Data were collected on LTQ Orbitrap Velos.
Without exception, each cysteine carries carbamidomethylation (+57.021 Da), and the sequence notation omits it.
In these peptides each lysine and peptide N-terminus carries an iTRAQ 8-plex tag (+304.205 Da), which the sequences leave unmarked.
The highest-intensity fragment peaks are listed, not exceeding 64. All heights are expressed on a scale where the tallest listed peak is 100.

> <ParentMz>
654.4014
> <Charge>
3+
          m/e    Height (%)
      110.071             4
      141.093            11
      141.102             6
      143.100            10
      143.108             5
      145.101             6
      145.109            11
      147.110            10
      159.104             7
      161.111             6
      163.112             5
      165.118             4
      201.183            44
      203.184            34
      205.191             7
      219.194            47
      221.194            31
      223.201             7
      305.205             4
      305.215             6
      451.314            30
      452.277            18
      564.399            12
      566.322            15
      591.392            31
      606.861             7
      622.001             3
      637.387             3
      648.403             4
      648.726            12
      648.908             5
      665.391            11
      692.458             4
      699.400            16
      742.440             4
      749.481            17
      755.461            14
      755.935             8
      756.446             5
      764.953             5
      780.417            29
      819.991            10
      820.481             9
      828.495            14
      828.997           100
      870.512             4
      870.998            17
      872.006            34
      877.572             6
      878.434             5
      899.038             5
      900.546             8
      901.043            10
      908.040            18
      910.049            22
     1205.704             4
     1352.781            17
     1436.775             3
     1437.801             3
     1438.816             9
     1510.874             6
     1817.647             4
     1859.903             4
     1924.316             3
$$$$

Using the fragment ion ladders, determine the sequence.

Precursor neutral mass is 1960.182 Da (m/z 654.4014, charge state 3+).

y series | from C-terminus | start H2O + H+ (19.018):
y1 451.314: +432.296 = K(+304.21)
y2 564.399: +113.085 = L/I
y3 692.458: +128.059 = Q
y4 749.481: +57.023 = G
Subtract the last y ion from the whole peptide (MH+): 1211.71 = a stretch that the mass alone does not identify

With a proton (1.007) as the starting point, the b ladder from the N-terminus reads:
b1 452.277: +451.270 = F with the terminal +304.21
b2 566.322: +114.045 = N
b3 665.391: +99.069 = V
b4 780.417: +115.026 = D
b 1510.874: +730.457 = a stretch that the mass alone does not identify
Last b ion to MH+ minus water: 432.31 = K(+304.21)

Joining the ladders at b 780.417 and y 749.481: 432.30 = K(+304.21)

The spectrum is assigned to FNVDKGQIK, calculated mass 1960.187 Da. The steps do not tell L from I, so the letters chosen there are not shown by the ladders.

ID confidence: confident, 99%
Matched peaks: 305.22 (tag ion); 451.31 (y1); 452.28 (b1); 564.40 (y2); 566.32 (b2); 591.39 (y5++); 606.86 (b5++); 637.39 (a3); 648.40 (precursor-H2O+++); 648.73 (precursor-NH3+++); 648.91 (y6++); 665.39 (b3); 692.46 (y3); 699.40 (b7++); 749.48 (y4); 755.46 (y8++); 755.94 (b8++); 756.45 (b8++ iso1); 780.42 (b4); 1510.87 (b8)